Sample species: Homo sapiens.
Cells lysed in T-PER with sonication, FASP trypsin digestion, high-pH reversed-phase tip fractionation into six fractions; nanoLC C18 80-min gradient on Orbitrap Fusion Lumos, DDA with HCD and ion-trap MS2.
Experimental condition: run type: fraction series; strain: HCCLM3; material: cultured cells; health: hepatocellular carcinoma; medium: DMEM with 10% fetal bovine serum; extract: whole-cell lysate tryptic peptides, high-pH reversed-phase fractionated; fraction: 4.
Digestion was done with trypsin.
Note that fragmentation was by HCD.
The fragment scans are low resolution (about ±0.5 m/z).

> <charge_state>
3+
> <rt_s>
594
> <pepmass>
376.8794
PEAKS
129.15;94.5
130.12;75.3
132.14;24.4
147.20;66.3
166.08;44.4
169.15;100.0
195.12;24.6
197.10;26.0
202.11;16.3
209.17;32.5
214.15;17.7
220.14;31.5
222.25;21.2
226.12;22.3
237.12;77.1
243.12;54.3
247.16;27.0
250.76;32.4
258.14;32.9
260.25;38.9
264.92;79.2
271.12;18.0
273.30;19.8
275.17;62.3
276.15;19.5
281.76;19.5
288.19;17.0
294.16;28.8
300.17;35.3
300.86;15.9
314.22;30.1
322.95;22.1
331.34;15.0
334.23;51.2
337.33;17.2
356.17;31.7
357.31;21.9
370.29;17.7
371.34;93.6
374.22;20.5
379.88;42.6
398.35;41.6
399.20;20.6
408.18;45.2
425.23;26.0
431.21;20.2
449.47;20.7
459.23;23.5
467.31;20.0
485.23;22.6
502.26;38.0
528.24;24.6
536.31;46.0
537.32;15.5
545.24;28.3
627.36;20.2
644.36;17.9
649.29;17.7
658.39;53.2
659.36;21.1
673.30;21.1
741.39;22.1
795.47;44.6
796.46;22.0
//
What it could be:
* PVHHGVNQLK	very likely
* KEEEKPLQK	long shot
Another sequence also explains some of the peaks.
Chemical formula: C50H81N17O13; Theoretical neutral mass: 1127.6200 Da; Matched intensity: 36%; Order taken from the database: P1-V2
Interpreted peaks (first sequence):
129.15: y1-H2O
147.20: y1
169.15: a2
197.10: b2
260.25: y2
264.92: b5(2+)
314.22: b6(2+)
334.23: b3
370.29: y3-H2O
398.35: y7(2+)
502.26: y4
528.24: b5
627.36: b6
658.39: y6
659.36: y6 iso1
741.39: b7
795.47: y7
796.46: y7 iso1